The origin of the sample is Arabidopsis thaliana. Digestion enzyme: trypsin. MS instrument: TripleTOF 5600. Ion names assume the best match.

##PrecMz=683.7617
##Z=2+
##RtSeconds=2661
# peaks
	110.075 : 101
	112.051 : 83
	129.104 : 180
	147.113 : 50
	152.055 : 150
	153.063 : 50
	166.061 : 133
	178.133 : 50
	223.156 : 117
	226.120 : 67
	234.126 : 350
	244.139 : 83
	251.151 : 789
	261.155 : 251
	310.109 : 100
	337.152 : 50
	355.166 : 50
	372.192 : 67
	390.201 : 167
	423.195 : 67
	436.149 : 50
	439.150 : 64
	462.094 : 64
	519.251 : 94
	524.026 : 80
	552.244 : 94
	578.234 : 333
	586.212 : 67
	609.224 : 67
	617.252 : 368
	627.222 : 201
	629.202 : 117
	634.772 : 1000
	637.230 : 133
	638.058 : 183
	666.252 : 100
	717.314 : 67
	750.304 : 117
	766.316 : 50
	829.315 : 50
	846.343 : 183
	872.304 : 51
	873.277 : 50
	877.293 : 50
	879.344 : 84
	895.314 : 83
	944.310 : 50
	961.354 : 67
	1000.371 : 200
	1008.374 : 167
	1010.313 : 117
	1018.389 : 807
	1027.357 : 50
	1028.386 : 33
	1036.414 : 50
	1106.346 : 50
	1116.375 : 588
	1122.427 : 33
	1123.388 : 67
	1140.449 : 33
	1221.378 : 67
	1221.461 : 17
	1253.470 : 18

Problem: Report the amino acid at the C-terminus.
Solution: Lysine, K.

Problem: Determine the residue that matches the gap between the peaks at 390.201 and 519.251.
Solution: A residue mass of 129.043, that of glutamate (E), matches the observed gap of 129.050.

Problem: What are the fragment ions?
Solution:
ion	m/z
y1	147.113
y2	261.155
y3	390.201
y4	519.251
y7	944.310
y9	1116.375
y10^2	627.222
b2	251.151
b4	423.195
b5	552.244
b9	1106.346
y1-18	129.104
y3-18	372.192
y6-98	717.314
y7-98	846.343
y9-98	1018.389
y10-98^2	578.234
b7-98	750.304
b8-98	879.344
b9-98	1008.374
b10-98	1122.427
a2	223.156
precursor-98^2	634.772

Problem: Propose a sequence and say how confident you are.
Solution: LHGDES(+79.97)EEENK
Est. probability: 99%

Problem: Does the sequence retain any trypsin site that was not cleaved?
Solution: There are none.

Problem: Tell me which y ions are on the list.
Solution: y1, y2, y3, y4, y7, y9 and y10.